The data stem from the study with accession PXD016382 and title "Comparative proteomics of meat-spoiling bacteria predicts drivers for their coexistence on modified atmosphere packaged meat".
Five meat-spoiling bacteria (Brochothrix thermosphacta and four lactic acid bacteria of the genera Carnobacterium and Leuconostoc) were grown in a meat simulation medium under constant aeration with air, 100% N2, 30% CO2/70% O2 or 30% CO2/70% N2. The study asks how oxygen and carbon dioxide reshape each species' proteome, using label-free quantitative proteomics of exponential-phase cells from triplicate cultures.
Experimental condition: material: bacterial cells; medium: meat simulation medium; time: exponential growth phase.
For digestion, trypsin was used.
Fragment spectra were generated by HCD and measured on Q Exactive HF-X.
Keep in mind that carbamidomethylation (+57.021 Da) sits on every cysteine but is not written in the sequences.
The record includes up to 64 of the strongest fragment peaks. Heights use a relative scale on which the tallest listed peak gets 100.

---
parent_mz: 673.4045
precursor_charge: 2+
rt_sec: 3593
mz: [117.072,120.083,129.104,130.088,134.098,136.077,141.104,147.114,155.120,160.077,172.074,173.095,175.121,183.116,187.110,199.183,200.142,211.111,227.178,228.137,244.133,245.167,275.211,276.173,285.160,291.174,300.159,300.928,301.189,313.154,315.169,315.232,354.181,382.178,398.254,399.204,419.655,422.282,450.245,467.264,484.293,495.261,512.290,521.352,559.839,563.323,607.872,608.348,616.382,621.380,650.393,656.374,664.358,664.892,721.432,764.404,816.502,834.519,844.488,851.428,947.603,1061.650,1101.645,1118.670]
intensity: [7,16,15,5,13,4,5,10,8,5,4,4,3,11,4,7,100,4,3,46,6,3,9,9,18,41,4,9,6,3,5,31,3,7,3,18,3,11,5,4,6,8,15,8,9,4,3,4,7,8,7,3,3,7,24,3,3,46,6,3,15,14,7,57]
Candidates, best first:
1. NLGNIIAEVFKK | secure, 99%
Molecular formula: C62H104N16O17
Calculated mass: 1344.7765 Da
Precursor error: +13.3 ppm
Share of listed intensity explained: 71%
Bonds covered: 11 of 11
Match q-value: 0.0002
Stretches of unproven order: none
Matched peaks: imm. F (120.08), y1-H2O+ (129.10), y1-NH3+ (130.09), y1+ (147.11), internal GN (172.07), internal II-CO (199.18), a2+ (200.14), b2-NH3+ (211.11), internal II (227.18), b2+ (228.14), y2+ (275.21), internal FK (276.17), b3+ (285.16), internal AEV (300.16), b4-NH3+ (382.18), b4+ (399.20), y3+ (422.28), a5+ (484.29), b5-NH3+ (495.26), b5+ (512.29), y4+ (521.35), y10++ (559.84), y11-NH3++ (607.87), b6-NH3+ (608.35), y11++ (616.38), y5+ (650.39), p-NH3++ (664.89), y6+ (721.43), y7-H2O+ (816.50), y7+ (834.52), y8+ (947.60), y9+ (1061.65), y10-NH3+ (1101.65), y10+ (1118.67)